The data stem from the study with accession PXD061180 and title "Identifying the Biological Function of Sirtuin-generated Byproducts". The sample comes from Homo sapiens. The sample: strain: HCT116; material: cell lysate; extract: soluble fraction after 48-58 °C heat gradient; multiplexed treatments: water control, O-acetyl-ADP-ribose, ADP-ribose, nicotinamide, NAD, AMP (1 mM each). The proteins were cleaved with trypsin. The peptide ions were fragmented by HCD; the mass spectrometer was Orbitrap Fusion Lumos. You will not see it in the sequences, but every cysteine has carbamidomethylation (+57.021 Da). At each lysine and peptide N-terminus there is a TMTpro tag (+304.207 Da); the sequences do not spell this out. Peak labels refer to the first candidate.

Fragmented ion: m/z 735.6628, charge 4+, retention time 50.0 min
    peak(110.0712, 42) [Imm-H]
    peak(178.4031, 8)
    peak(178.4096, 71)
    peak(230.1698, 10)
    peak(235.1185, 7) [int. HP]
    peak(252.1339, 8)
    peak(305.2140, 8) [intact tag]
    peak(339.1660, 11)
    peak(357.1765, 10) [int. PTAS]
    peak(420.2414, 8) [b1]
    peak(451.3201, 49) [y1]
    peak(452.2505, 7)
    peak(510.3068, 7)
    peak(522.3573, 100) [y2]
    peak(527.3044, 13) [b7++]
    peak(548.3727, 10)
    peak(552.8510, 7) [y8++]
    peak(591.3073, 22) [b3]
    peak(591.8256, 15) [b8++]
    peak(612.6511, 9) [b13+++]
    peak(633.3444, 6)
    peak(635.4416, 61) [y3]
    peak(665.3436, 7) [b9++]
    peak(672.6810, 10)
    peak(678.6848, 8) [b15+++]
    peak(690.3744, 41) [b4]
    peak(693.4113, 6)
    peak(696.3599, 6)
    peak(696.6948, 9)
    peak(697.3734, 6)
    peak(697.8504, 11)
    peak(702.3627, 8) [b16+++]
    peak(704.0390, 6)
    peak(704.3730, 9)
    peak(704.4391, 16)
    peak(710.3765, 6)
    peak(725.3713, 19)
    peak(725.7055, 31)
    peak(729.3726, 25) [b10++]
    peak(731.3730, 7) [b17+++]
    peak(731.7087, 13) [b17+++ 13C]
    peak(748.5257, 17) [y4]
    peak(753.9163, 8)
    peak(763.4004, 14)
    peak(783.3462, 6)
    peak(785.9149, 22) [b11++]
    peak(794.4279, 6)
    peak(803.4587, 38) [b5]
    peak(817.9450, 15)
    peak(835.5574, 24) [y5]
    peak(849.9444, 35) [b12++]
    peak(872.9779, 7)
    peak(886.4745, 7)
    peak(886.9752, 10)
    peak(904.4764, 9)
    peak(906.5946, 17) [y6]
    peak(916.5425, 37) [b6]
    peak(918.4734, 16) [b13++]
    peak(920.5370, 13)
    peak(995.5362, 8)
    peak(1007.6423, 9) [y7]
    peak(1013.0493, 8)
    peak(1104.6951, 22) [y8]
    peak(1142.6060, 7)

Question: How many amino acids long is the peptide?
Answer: A total of 21 residues.

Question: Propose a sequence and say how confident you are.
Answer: DGNVLLHEM[Oxidation]QIQHPTASLIAK
Chance of being right: 0.99

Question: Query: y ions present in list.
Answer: y1, y2, y3, y4, y5, y6, y7 and y8.

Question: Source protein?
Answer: T-complex protein 1 subunit zeta (CCT6A, P40227), residues 59 to 79.

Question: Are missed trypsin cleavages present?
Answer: Count: 0.